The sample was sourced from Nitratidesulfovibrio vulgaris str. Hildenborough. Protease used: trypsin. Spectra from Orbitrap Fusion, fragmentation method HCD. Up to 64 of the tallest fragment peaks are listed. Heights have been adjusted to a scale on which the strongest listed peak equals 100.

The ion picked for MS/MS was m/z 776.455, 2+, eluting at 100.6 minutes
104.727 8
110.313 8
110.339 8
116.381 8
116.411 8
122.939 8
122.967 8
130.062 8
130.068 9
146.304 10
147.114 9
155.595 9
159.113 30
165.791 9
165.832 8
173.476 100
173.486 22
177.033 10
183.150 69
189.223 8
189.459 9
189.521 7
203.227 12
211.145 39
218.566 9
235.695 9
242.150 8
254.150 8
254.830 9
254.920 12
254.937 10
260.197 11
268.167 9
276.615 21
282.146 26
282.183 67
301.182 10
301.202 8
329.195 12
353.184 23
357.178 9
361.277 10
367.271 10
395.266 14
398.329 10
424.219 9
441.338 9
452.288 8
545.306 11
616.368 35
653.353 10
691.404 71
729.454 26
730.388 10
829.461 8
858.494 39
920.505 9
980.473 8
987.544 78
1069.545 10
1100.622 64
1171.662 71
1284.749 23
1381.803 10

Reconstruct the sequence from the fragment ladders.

At charge 2+, a precursor m/z of 776.455 gives a neutral mass of 1550.895 Da.

Reading the y ions from the C-terminus, with water plus a proton (19.018) as the start:
y1 147.114: +128.096 = K
y2 260.197: +113.083 = L/I
y? 616.368: +356.171 = a gap that this step does not resolve
y? 729.454: +113.086 = L/I
y? 858.494: +129.040 = E
y? 987.544: +129.050 = E
y? 1100.622: +113.078 = L/I
y? 1171.662: +71.040 = A
y? 1284.749: +113.087 = L/I
y? 1381.803: +97.054 = P
What remains between the final y ion and the whole peptide (MH+)? 170.10 = a gap, perhaps A + V, or G + L/I

b ions in order from the N-terminus, measured from a proton (1.007):
b? 268.167: +267.160 = a gap that this step does not resolve
b? 452.288: +184.121 = a gap, perhaps A + L/I

So far the sequence reads <gap 170.10>PLALEEL<gap 356.171>LK, with masses in place of the unread parts. L is written for L/I.

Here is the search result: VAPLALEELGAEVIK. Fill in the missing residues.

170.10 Da is VA, whose residues add up to 170.106.
356.171 Da is GAEV, whose residues add up to 356.170.
The peptide's calculated mass is 1550.892 Da.

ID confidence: 99%
Fragment matches: 147.114 (y1); 260.197 (y2); 616.368 (y6); 729.454 (y7); 858.494 (y8); 987.544 (y9); 1100.622 (y10); 1171.662 (y11); 1284.749 (y12); 1381.803 (y13); 691.404 (y13 2+); 268.167 (b3); 452.288 (b5); 242.150 (internal-LGA); 282.183 (internal-APL); 357.178 (internal-GAEV); 395.266 (internal-PLAL); 653.353 (internal-PLALEE)